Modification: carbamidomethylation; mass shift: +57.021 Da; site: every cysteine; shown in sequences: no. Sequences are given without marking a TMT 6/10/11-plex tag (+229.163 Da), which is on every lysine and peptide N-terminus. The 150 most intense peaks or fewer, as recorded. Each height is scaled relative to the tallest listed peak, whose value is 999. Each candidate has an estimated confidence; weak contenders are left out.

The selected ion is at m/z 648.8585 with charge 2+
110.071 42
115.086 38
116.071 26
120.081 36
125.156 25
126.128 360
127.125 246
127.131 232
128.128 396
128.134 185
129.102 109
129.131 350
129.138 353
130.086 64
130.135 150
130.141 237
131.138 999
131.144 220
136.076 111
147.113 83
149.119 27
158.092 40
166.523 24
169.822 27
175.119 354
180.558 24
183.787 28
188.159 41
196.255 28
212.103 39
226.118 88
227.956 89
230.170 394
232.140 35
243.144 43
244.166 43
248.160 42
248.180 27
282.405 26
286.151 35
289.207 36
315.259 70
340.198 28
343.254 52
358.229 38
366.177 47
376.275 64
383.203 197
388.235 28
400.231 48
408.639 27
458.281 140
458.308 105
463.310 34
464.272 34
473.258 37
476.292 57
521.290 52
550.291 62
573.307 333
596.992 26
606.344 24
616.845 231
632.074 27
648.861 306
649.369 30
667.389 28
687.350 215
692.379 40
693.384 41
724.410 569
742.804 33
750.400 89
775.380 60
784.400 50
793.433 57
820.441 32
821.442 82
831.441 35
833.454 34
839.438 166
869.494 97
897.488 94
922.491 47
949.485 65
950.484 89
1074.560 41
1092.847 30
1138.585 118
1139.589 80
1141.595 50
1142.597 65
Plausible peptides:
  LDN[Deamidated]GGPLPQR, firm, 99%
Elemental formula: C53[13C]4H94N15[15N]O18 | Intensity explained: 69% | Protein match: Rasputin (rin, Q9NH72) | Order not fixed by the main ion series: P8-Q9
Peaks accounted for:
  126.13 reporter ion
  127.13 reporter ion
  127.13 reporter ion
  128.13 reporter ion
  128.13 reporter ion
  129.13 reporter ion
  129.14 reporter ion
  130.14 reporter ion
  130.14 reporter ion
  131.14 reporter ion
  131.14 reporter ion
  158.09 y(1)-NH3
  175.12 y(1)
  212.10 internal GGP
  226.12 internal PQ
  230.17 tag ion
  286.15 y(2)-NH3
  315.26 a(1)
  343.25 b(1)
  383.20 y(3)-NH3
  400.23 y(3)
  458.28 b(2)
  573.31 b(3)
  648.86 prec²⁺
  667.39 y(6)
  687.35 b(5)
  724.41 y(7)
  784.40 b(6)
  839.44 y(8)
  869.49 a(7)
  897.49 b(7)

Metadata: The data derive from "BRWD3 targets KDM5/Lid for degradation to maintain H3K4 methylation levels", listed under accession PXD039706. The sample was prepared from Drosophila melanogaster. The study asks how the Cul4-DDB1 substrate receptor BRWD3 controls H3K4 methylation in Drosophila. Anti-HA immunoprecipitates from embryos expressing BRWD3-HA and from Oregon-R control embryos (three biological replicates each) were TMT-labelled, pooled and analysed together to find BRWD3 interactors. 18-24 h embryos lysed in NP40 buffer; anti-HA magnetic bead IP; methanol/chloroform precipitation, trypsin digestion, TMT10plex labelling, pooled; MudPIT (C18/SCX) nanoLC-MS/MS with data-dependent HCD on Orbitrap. Sample details: material: embryos; time: 18-24 h after egg laying; extract: anti-HA immunoprecipitation; mixed conditions: BRWD3-HA IP and Oregon-R control IP, 3 replicates each. The sample was digested using trypsin. Instrument = Orbitrap Fusion; fragmentation = HCD.